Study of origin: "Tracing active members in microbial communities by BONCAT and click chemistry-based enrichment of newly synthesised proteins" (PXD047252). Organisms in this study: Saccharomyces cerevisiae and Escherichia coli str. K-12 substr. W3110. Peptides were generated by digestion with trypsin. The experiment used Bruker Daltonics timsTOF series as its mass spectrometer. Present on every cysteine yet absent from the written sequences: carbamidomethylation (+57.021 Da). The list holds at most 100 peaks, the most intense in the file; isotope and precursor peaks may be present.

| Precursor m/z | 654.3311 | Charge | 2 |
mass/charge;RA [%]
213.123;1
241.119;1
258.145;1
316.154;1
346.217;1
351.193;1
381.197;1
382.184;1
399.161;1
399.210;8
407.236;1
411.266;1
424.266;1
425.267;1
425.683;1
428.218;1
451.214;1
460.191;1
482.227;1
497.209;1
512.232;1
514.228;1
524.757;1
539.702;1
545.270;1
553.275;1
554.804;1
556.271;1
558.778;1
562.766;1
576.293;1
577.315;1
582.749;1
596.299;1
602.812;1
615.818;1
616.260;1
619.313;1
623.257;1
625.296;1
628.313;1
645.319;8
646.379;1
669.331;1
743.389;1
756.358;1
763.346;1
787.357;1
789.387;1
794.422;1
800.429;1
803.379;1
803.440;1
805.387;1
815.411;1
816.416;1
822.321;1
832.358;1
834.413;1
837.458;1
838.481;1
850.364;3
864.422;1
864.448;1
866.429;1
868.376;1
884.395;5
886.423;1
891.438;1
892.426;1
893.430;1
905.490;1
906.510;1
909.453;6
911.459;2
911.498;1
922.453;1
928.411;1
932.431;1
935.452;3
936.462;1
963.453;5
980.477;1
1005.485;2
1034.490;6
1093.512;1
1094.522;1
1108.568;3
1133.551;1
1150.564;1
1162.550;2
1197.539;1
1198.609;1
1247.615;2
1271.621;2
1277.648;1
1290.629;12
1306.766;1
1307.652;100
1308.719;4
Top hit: PVARPSWDHSR
Assignment confidence: moderate, 75%
Not ruled out: none in contention
Precursor neutral mass: 1306.648 Da
Identified fragments:
ion	m/z
y3+	399.21
y4+	514.23
y6+	787.36
y7+	884.40
y9++	556.27
b4+	424.27
b7+	794.42
b8+	909.45
b10+	1133.55
y3-H2O+	381.20
y3-NH3+	382.18
y4-NH3+	497.21
y8-NH3++	512.23
y9-H2O+	1093.51
b4-NH3+	407.24
b8-H2O+	891.44
b8-NH3+	892.43
precursor-H2O++	645.32
precursor+	1307.65
b8-NH3+ isotope	893.43
y9-H2O+ isotope	1094.52